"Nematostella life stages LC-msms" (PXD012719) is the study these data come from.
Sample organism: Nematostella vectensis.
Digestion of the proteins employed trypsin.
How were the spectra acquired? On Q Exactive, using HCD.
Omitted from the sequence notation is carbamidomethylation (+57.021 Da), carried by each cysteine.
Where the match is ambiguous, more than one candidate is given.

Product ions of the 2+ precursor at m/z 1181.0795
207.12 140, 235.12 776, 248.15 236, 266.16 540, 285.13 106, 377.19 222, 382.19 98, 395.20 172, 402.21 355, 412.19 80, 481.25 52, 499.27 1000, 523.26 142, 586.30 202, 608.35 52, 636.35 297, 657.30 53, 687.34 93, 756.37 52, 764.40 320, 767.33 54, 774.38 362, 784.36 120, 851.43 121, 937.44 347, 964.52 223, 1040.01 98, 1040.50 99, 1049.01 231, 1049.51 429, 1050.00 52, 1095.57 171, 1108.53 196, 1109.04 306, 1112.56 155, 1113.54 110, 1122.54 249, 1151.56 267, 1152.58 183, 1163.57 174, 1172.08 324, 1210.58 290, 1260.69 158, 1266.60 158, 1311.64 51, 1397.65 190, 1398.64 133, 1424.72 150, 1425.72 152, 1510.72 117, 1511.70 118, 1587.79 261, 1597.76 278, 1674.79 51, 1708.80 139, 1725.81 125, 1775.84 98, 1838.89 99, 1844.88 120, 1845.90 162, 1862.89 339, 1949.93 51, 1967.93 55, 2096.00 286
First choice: HKEQLQSLMDTLYSTSPHFV, probability 0.99
Elemental formula: C105H161N27O33S; Matched intensity: 87%; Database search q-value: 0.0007; Precursor neutral mass: 2360.144 Da; Termini: one end was not made by the enzyme; Stretches of unproven order: none
Matched peaks:
207.12 140 "internal PH-28", 235.12 776 "internal PH", 248.15 236 "b2-18", 266.16 540 "b2", 285.13 106 "internal HF", 377.19 222 "b3-18", 382.19 98 "internal PHF", 395.20 172 "b3", 402.21 355 "y3", 412.19 80 "none", 481.25 52 "y4-18", 499.27 1000 "y4", 523.26 142 "b4", 586.30 202 "y5", 608.35 52 "a5", 636.35 297 "b5", 657.30 53 "none", 687.34 93 "y6", 756.37 52 "y7-18", 764.40 320 "b6", 767.33 54 "none", 774.38 362 "y7", 784.36 120 "none", 851.43 121 "b7", 937.44 347 "y8", 964.52 223 "b8", 1040.01 98 "b18-18^2+", 1040.50 99 "b18-17^2+", 1049.01 231 "b18^2+", 1049.51 429 "b18^2+ isotope", 1050.00 52 "none", 1095.57 171 "b9", 1108.53 196 "none", 1109.04 306 "none", 1112.56 155 "y19^2+", 1113.54 110 "b19-18^2+", 1122.54 249 "b19^2+", 1151.56 267 "y10", 1152.58 183 "none", 1163.57 174 "none", 1172.08 324 "prec-18^2+", 1210.58 290 "b10", 1260.69 158 "none", 1266.60 158 "y11", 1311.64 51 "b11", 1397.65 190 "y12", 1398.64 133 "none", 1424.72 150 "b12", 1425.72 152 "b12 isotope", 1510.72 117 "y13", 1511.70 118 "none", 1587.79 261 "b13", 1597.76 278 "y14", 1674.79 51 "b14", 1708.80 139 "y15-17", 1725.81 125 "y15", 1775.84 98 "b15", 1838.89 99 "y16", 1844.88 120 "b16-18", 1845.90 162 "b16-17", 1862.89 339 "b16", 1949.93 51 "y17-17", 1967.93 55 "none", 2096.00 286 "y18"